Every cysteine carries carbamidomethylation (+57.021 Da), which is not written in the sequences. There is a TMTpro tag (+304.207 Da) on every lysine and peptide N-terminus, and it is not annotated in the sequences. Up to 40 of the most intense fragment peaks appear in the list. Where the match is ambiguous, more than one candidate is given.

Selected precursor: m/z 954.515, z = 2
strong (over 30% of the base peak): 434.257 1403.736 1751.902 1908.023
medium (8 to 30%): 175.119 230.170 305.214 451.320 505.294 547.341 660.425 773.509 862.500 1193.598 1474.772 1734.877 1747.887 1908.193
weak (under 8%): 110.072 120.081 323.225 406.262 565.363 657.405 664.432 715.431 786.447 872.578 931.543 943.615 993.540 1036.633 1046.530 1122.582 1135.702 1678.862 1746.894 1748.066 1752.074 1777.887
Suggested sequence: EAPIFMEELNAALR, almost certain, 99%
PTMs: only the fixed ones; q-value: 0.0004; Protein match: Catenin alpha-3 (CTNNA3, A0A9F2R4X3); Protein's organism: Python bivittatus; Residues the ladder does not order: P3-I4, L9-L13
Peaks accounted for: 175.119 y1, 657.405 y6, 786.447 y7, 1046.530 y9, 1193.598 y10, 1403.736 y12, 1474.772 y13, 434.257 b1, 505.294 b2, 715.431 b4, 862.500 b5, 993.540 b6, 1122.582 b7, 406.262 a1, 1908.023 precursor, 120.081 immonium F, 305.214 cleaved tag

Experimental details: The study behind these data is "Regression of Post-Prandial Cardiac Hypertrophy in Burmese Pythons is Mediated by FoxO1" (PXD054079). The biological source of the sample is Python bivittatus. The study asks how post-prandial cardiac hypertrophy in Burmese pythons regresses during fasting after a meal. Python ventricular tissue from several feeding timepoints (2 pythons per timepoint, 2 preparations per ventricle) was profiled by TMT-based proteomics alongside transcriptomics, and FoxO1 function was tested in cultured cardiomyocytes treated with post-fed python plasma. Conditions of this sample: material: heart ventricle tissue; mixed: pooled feeding timepoints (TMT multiplex). Proteins were subjected to digestion with trypsin. Note that the instrument was Q Exactive HF-X. Fragment m/z values are singly charged equivalents where a charge could be assigned, and as recorded otherwise.